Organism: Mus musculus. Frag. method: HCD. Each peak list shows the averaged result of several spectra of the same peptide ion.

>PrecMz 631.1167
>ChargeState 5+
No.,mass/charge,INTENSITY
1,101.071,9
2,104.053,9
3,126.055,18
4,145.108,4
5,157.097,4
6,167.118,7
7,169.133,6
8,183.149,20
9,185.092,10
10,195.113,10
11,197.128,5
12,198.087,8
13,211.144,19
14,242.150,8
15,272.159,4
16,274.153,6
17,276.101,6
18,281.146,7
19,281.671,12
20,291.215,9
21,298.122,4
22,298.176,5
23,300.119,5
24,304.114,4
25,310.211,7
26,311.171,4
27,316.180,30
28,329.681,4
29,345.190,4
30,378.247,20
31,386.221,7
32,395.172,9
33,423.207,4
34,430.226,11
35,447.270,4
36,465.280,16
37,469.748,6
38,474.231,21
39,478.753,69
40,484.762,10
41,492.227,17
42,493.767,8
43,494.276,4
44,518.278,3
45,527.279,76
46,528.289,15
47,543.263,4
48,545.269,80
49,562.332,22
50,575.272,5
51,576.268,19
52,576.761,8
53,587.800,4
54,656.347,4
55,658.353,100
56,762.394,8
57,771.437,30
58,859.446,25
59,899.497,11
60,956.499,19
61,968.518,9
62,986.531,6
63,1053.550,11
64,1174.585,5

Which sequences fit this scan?
(+144.10)-EAEALLQSMGLTTDSPIVPPPMS(+79.97)PSSK(+144.10) (99%)

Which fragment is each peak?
{"imm Q": 101.071, "imm M": 104.053, "tag ion": 145.108, "int SP-CO": 157.097, "int PP-CO": 167.118, "int VP-CO": 169.133, "int PI-CO": 183.149, "int SP": 185.092, "int PP": 195.113, "int VP": 197.128, "int PI": 211.144, "int LQ": 242.150, "int GLT": 272.159, "b1+": 274.153, "int SMG": 276.101, "y4++": 281.671, "y1+": 291.215, "int SPI": 298.176, "int DSP": 300.119, "int TDS": 304.114, "int PIV": 310.211, "y5-H3PO4++": 316.180, "b2+": 345.190, "y2+": 378.247, "int PPPM": 423.207, "y7-H3PO4++": 430.226, "y3-H2O+": 447.270, "y3+": 465.280, "b3+": 474.231, "y8-H3PO4++": 478.753, "y9-H3PO4++": 527.279, "b4+": 545.269, "y4+": 562.332, "y9++": 576.268, "y9++ M+1": 576.761, "b5+": 658.353, "y6-H3PO4+": 762.394, "b6+": 771.437, "y7-H3PO4+": 859.446, "b7+": 899.497, "y8-H3PO4+": 956.499, "b8-H2O+": 968.518, "b8+": 986.531, "y9-H3PO4+": 1053.550, "b10+": 1174.585}

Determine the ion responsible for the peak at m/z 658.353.
m/z 658.353 is identified as b5+, representing the first 5 residues (EAEAL), charge 1+.

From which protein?
Cytoplasmic dynein 1 intermediate chain 2 (Dync1i2, O88487), residues 59 to 85.

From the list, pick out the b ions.
b1, b2, b3, b4, b5, b6, b7, b8 and b10.